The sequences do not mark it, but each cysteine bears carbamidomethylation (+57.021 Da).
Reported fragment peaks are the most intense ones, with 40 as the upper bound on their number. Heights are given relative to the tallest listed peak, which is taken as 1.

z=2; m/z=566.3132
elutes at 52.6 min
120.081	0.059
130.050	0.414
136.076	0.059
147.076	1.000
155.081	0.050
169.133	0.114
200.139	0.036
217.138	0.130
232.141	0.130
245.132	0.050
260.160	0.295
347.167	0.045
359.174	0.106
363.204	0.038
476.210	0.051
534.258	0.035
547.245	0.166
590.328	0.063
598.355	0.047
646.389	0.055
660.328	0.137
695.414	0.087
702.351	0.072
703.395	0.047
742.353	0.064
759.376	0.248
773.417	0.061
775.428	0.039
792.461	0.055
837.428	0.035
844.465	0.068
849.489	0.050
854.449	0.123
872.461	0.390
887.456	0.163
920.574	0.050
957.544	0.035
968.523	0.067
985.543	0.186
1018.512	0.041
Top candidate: GPQGPPPAGLLQ
Reliability: 99%
Runners-up: none
Modified residues: none | Formula: C51H82N14O15 | Monoisotopic mass: 1130.6084 Da | Error: +3.0 ppm | Bond coverage: 9 of 11 | Species: Rattus norvegicus
Fragment ions:
120.081	0.059 "unknown"
130.050	0.414 "y1-NH3"
136.076	0.059 "unknown"
147.076	1.000 "y1"
155.081	0.050 "b2"
169.133	0.114 "unknown"
200.139	0.036 "unknown"
217.138	0.130 "unknown"
232.141	0.130 "unknown"
245.132	0.050 "unknown"
260.160	0.295 "y2"
347.167	0.045 "unknown"
359.174	0.106 "unknown"
363.204	0.038 "internal-PPPA"
476.210	0.051 "unknown"
534.258	0.035 "unknown"
547.245	0.166 "unknown"
590.328	0.063 "unknown"
598.355	0.047 "y6"
646.389	0.055 "unknown"
660.328	0.137 "unknown"
695.414	0.087 "y7"
702.351	0.072 "b8"
703.395	0.047 "unknown"
742.353	0.064 "b9-NH3"
759.376	0.248 "b9"
773.417	0.061 "unknown"
775.428	0.039 "y8-NH3"
792.461	0.055 "y8"
837.428	0.035 "unknown"
844.465	0.068 "a10"
849.489	0.050 "y9"
854.449	0.123 "b10-H2O"
872.461	0.390 "b10"
887.456	0.163 "unknown"
920.574	0.050 "unknown"
957.544	0.035 "a11"
968.523	0.067 "b11-NH3"
985.543	0.186 "b11"
1018.512	0.041 "unknown"

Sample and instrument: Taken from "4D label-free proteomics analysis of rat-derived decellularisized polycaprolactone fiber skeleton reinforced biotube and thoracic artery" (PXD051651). Organism of origin: Rattus norvegicus. Recorded for this sample: material: decellularized polycaprolactone fiber reinforced biotube. Digest: trypsin. Mass spectrometer: Orbitrap Fusion. Fragmentation method: HCD.